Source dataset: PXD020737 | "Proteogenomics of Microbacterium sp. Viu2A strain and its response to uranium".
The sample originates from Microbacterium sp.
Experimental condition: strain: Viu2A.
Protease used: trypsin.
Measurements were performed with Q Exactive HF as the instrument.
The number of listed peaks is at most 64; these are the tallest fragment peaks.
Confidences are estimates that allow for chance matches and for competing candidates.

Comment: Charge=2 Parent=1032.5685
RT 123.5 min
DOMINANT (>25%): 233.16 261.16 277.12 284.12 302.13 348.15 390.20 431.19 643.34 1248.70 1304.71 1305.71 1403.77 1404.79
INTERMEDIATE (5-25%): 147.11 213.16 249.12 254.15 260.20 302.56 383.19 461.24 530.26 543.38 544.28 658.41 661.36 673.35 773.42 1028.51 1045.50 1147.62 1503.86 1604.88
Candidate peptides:
  IFEATVVGTDPIYDLAVIK (99%)
Monoisotopic mass: 2063.1191 Da | Explained intensity: 52% | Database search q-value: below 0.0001 | Measured neutral mass: 2063.122 Da
Annotated peaks:
mz,ion
147.11,y1
260.20,y2
543.38,y5
658.41,y6
1304.71,y12
1403.77,y13
261.16,b2
390.20,b3
461.24,b4
661.36,b6
544.28,b5-H2O
643.34,b6-H2O
233.16,a2
284.12,EAT-H2O internal
302.13,EAT internal
348.15,FEA internal
673.35,PIYDLA internal